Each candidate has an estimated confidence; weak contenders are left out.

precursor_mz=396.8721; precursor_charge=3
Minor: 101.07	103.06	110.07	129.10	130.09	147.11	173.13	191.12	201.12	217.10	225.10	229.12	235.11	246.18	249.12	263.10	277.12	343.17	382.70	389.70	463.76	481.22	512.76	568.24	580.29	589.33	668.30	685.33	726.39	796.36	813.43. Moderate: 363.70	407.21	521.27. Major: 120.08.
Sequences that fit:
#1 FDLSHGSAQVK - 0.99
Mods: none | Elemental formula: C52H81N15O17 | Calculated mass: 1187.5935 Da | Backbone bonds with an ion: 7 of 10 | Protein: Hemoglobin subunit alpha (HBA, P01966) | Position in protein: 47-57 | Specificity: one end was not made by the enzyme | Stretches of unproven order: G6-Q9
Matched peaks:
120.08  immonium F
363.70  y7(2+)
521.27  y10(2+)
407.21  y8(2+)
110.07  immonium H
201.12  LS internal
589.33  y6
147.11  y1
129.10  y1-18
130.09  y1-17
235.11  a2
463.76  y9(2+)
173.13  LS-28 internal
225.10  SH internal
726.39  y7
101.07  immonium Q
229.12  DL internal
246.18  y2
263.10  b2
813.43  y8
512.76  y10-17(2+)

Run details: Material from Mus musculus was analysed. Sample details: material: brain. Digestion was done with trypsin. What were the spectra measured on? Q Exactive.